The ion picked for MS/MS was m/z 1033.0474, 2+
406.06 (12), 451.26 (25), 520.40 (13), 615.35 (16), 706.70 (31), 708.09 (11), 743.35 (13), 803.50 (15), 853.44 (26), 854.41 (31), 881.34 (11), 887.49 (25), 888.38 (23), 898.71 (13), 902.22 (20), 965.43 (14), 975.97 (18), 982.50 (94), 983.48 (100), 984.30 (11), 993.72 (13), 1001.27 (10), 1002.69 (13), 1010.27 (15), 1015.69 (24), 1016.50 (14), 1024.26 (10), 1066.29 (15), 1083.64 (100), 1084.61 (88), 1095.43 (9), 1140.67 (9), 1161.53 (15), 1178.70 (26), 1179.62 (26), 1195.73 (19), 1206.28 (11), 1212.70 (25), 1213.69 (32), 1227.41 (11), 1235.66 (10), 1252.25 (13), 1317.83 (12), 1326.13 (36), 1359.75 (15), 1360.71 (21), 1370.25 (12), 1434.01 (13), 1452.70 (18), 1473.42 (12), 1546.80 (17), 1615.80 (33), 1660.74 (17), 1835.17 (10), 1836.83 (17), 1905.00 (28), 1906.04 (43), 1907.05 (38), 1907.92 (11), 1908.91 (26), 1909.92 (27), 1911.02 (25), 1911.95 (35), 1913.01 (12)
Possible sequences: {"(tmtpro)-TNWFEPVGSEYK(tmtpro)": "99%"}
Modifications: a TMTpro tag on the N-terminus and a TMTpro tag on K12
Precursor error: -0.5 ppm
Share of listed intensity explained: 29%
Bonds covered: 8 of 11
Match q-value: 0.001
Source protein: Dimethylglycine dehydrogenase, mitochondrial (Dmgdh, Q9DBT9)
Precursor neutral mass: 2064.080 Da
Fragment ions: y7 1083.64; b5 982.50; b4 853.44; b7 1178.70; y1 451.26; y5 887.49; y8 1212.70; y8-NH3 1195.73; y9 1359.75; b7-NH3 1161.53; b5-NH3 965.43; b2 520.40; y3 743.35; b8 1235.66; precursor-H2O++ 1024.26

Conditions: Sample species: Mus musculus. Sample conditions: material: liver; mixed channels: liver from 8 mouse strains (129S1/SvImJ, A/J, C57BL/6J, CAST/EiJ, NOD/ShiLtJ, NZO/HlLtJ, PWK/PhJ, WSB/EiJ). Digestion of the proteins employed trypsin. The instrument was Orbitrap Eclipse, and the fragmentation method was CID. Low-resolution MS/MS; allow 0.5 m/z on fragment masses.